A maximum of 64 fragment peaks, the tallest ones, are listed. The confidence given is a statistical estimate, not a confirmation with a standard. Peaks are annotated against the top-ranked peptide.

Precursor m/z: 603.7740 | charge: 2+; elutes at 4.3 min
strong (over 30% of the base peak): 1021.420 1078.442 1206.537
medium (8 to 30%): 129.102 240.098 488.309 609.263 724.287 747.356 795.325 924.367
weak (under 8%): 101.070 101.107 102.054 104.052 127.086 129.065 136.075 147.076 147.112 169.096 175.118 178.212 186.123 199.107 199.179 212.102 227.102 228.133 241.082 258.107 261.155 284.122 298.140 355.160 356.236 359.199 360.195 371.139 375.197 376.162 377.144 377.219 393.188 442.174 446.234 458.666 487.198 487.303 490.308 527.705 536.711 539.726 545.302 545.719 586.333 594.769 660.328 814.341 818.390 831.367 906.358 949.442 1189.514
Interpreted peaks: 101.070 (imm. Q) | 101.107 (imm. K) | 102.054 (a1) | 104.052 (imm. M) | 129.102 (y1-H2O) | 147.112 (y1) | 240.098 (b2-H2O) | 241.082 (b2-NH3) | 258.107 (b2) | 261.155 (y2) | 371.139 (b3-H2O) | 375.197 (y3) | 442.174 (b4-H2O) | 446.234 (y4) | 545.302 (y5) | 594.769 (precursor-H2O(2+)) | 660.328 (y6) | 747.356 (y7) | 814.341 (b8-H2O) | 818.390 (y8) | 949.442 (y9) | 1206.537 (precursor)
Proposed peptide: EQMASDVANNK - 0.99
Elemental formula: C47H79N15O20S
Monoisotopic mass: 1205.5347 Da
Explained intensity: 44%
Cleavages seen: 9 of 10
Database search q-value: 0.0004
Observed mass: 1205.533 Da
Residues the ladder does not order: E1-Q2

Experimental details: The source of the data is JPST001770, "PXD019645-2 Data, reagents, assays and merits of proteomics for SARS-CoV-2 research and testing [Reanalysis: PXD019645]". The peptides result from digestion with trypsin. Spectrometer: Orbitrap Fusion Lumos.